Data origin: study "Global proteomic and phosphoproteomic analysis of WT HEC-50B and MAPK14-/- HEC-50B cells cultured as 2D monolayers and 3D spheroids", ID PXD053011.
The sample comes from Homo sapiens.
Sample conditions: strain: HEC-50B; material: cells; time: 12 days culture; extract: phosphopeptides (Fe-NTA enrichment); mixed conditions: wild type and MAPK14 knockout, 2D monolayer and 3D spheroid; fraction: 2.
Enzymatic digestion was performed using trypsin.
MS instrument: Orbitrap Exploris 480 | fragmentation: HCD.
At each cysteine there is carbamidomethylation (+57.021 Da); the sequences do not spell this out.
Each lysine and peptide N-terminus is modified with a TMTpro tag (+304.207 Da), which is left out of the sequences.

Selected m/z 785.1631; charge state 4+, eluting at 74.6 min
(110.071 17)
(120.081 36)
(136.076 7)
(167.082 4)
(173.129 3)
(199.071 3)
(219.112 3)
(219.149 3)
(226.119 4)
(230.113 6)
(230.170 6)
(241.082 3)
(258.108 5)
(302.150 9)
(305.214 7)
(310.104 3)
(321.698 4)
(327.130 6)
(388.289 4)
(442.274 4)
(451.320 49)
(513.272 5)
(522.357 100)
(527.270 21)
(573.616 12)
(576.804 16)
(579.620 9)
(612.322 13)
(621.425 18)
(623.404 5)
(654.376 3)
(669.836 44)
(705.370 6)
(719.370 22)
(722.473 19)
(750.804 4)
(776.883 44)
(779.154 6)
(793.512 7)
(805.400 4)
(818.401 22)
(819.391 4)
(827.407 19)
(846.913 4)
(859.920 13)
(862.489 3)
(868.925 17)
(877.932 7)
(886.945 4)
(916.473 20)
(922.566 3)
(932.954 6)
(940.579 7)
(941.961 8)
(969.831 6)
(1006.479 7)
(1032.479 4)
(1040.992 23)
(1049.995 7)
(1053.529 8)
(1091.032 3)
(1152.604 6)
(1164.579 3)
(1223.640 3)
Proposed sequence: TFTFDHVADVDTTQESVFATVAK
Confidence in the match: 99%
Modified residues: only the fixed ones
Mass error: +0.6 ppm
Precursor neutral mass: 3136.623 Da
Matched peaks: y1 +K 451.320, y2 +A 522.357, y3 +V 621.425, y4 +T 722.473, y5 +A 793.512, y6 +F 940.579, b3 +TFT 654.376, b5 +FD 916.473, b6 +H 1053.529, b6^2 527.270, b7 +V 1152.604, b7^2 576.804, b8 +A 1223.640, b8^2 612.322, b9^2 +D 669.836, b10^2 +V 719.370, b11^2 +D 776.883, b12^2 +T 827.407, b13^2 +T 877.932, b14^2 +Q 941.961, b15^2 +E 1006.479, b16^2 +S 1049.995, y6-H2O 922.566, b12-H2O^2 818.401, b13-H2O^2 868.925, b14-H2O^2 932.954, b16-H2O^2 1040.992, internal FA 219.112, internal TQ 230.113, internal QE 258.108, imm H 110.071, imm F 120.081, intact tag 305.214